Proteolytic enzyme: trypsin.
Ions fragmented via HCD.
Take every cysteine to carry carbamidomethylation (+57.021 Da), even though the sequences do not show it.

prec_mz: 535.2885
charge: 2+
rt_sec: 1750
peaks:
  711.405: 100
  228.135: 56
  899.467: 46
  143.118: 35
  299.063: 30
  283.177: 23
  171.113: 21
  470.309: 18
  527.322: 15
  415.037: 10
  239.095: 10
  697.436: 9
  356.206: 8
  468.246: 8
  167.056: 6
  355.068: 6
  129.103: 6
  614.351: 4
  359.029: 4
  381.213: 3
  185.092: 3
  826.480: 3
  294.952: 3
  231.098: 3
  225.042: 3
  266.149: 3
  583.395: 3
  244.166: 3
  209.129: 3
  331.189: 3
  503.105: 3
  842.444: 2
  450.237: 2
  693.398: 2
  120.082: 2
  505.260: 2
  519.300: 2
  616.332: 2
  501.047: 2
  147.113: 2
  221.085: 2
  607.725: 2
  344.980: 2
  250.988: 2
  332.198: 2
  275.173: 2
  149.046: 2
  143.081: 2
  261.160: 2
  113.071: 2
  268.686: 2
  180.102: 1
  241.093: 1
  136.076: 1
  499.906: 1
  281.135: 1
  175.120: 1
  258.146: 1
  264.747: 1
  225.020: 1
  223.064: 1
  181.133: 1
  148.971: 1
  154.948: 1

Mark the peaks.
711.405 y7
228.135 b3
899.467 y9
143.118 a2
171.113 b2
527.322 y5
356.206 y7++
468.246 int PSPVS
129.103 y1-H2O
614.351 y6
381.213 int PSPV
185.092 int PS
244.166 y2
842.444 y8
450.237 y9++
693.398 y7-H2O
147.113 y1

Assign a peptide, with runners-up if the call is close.
1. AVGMPSPVSPK | 0.99

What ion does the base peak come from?
m/z 711.405 is labelled y7, which refers to the last 7 residues (PSPVSPK), charge 1+.

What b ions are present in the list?
b2 and b3.

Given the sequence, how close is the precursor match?
Expected m/z 535.2892; deviation -1.2 ppm.